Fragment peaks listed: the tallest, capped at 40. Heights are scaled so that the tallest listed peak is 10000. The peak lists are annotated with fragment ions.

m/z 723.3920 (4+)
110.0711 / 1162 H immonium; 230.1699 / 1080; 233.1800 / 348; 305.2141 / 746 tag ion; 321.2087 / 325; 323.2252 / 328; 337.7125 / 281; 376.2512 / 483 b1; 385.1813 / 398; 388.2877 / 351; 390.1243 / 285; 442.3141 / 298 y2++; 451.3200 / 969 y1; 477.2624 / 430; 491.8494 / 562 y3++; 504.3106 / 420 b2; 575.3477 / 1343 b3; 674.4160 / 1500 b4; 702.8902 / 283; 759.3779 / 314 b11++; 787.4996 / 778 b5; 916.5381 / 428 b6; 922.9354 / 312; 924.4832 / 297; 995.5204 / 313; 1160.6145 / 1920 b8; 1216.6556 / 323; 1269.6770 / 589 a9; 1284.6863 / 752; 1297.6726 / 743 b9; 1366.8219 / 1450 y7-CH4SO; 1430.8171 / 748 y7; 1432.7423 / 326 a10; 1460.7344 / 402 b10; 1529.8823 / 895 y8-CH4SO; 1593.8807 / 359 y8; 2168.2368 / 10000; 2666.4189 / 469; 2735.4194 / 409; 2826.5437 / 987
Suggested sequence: (tmtpro)-AQAVLEEDHYGM(ox)EDVK(tmtpro)K(tmtpro)
Conf.: secure, 99%
Formula: C108[13C]21H207N25[15N]6O40S | Monoisotopic mass: 2889.5364 Da | Precursor mass error: +0.9 ppm | Matched intensity: 48% | Cleavages seen: 13 of 16 | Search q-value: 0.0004 | Neutral mass: 2889.539 Da | Residues the ladder does not order: E7-D8, M12-D14

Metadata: Species: Mus musculus. The sample: strain: C57BL/6J; genotype: wild type; mixed in run: ages 6, 15, 24 and 30 months. Peptides were generated by digestion with trypsin. Measured on Orbitrap Fusion Lumos.